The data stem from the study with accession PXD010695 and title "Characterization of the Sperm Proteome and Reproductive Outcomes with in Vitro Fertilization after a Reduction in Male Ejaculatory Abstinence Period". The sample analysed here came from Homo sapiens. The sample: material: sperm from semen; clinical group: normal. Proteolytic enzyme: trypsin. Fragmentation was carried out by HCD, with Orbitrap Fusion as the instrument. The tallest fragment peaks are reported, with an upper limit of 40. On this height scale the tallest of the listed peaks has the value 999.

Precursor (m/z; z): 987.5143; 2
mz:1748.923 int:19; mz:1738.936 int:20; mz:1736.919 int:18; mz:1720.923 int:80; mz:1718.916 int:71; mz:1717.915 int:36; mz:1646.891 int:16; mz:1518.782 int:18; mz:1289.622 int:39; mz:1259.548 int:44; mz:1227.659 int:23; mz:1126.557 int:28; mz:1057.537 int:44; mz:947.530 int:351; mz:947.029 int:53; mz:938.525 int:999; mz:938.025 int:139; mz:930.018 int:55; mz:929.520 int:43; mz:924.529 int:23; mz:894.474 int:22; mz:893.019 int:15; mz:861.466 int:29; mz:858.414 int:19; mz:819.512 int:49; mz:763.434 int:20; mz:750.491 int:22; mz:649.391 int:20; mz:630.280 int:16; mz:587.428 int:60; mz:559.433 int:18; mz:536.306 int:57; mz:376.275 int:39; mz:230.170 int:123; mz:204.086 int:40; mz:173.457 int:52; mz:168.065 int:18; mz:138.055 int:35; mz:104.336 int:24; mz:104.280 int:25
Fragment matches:
- 376.28: y1+
- 536.31: y2+
- 649.39: y3+
- 763.43: y4+
- 894.47: y5+
- 1057.54: y6+
- 587.43: b1+
- 750.49: b2+
- 1126.56: y7-H3PO4+
- 1289.62: y8-H3PO4+
- 819.51: b3-H3PO4+
- 1227.66: b6-H3PO4+
- 559.43: a1+
- 938.53: precursor-H3PO4++
- 230.17: intact tag
ID: [TMT6plex]-K[TMT6plex]YS[Phospho]YMNIC[Carbamidomethyl]K[TMT6plex]
Est. probability: 99%
Modified residues: a TMT 6/10/11-plex tag on the N-terminus, a TMT 6/10/11-plex tag on K1, phosphorylation on S3, carbamidomethylation on C8 and a TMT 6/10/11-plex tag on K9
Calculated mass: 1973.0124 Da
Error: +0.8 ppm
Share of listed intensity explained: 55%
Bonds covered: 8 of 8
Protein: Outer dense fiber protein 1 (ODF1, Q14990)
Protein positions: 165-173
Protein's organism: Homo sapiens
Precursor neutral mass: 1973.014 Da
Residues the ladder does not order: none